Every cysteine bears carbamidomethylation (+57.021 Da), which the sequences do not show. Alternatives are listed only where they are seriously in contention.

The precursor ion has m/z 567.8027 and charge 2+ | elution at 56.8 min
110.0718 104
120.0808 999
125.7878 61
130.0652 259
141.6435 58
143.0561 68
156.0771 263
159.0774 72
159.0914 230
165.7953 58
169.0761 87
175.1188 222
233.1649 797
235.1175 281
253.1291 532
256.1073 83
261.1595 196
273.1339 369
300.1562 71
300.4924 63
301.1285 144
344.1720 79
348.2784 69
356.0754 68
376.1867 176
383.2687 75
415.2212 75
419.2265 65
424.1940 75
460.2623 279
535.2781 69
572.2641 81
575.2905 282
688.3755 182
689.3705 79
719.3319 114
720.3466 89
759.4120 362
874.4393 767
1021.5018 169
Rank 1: LFDAIDVWR
Probability: 0.99
PTMs: none | Calculated mass: 1133.5869 Da | Mass error: +3.4 ppm | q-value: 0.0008 | Observed mass: 1133.591 Da
Annotation: 120.0808 -> immonium F, 159.0914 -> immonium W, 175.1188 -> y1, 233.1649 -> a2, 261.1595 -> b2, 300.1562 -> internal-DAI, 344.1720 -> y2-NH3, 376.1867 -> b3, 460.2623 -> y3, 575.2905 -> y4, 688.3755 -> y5, 759.4120 -> y6, 874.4393 -> y7, 1021.5018 -> y8

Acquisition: Protease: trypsin. MS2 spectra: HCD, acquired on Q Exactive.